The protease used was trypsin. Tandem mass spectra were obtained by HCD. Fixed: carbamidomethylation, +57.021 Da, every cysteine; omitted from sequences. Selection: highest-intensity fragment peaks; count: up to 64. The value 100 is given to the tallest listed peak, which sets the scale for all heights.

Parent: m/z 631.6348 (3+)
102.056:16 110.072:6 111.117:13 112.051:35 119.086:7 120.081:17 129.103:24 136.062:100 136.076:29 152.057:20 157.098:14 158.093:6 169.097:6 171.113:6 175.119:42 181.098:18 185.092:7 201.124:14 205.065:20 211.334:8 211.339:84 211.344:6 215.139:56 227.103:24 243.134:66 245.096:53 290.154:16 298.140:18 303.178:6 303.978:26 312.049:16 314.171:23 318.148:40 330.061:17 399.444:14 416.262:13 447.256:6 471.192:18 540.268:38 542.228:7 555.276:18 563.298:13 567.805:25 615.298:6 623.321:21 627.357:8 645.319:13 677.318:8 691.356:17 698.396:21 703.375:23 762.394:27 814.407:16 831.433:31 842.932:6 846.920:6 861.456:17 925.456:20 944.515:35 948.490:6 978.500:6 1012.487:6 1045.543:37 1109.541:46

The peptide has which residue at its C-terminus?
R = arginine.

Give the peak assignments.
175.119 is y1+ +R, 303.178 is y2+ +Q, 416.262 is y3+ +L, 563.298 is y4+ +M(+15.99), 691.356 is y5+ +Q, 762.394 is y6+ +A, 925.456 is y7+ +Y, 1012.487 is y8+ +S, 1109.541 is y9+ +P, 555.276 is y9++, 677.318 is y11++ +PM(+15.99), 243.134 is b2+ +LE, 314.171 is b3+ +A, 540.268 is b5+ +PE, 158.093 is y1-NH3+, 627.357 is y5-CH4SO+, 698.396 is y6-CH4SO+, 861.456 is y7-CH4SO+, 948.490 is y8-CH4SO+, 1045.543 is y9-CH4SO+, 645.319 is y11-CH4SO++, 215.139 is a2+, 298.140 is int. EAP, 471.192 is int. PEPM(+15.99), 102.056 is E immonium, 136.076 is Y immonium

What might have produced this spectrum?
LEAPEPM(+15.99)PSYAQM(+15.99)LQR
Est. probability: 0.99

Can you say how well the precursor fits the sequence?
The theoretical m/z is 631.6342, which gives an error of +0.9 ppm.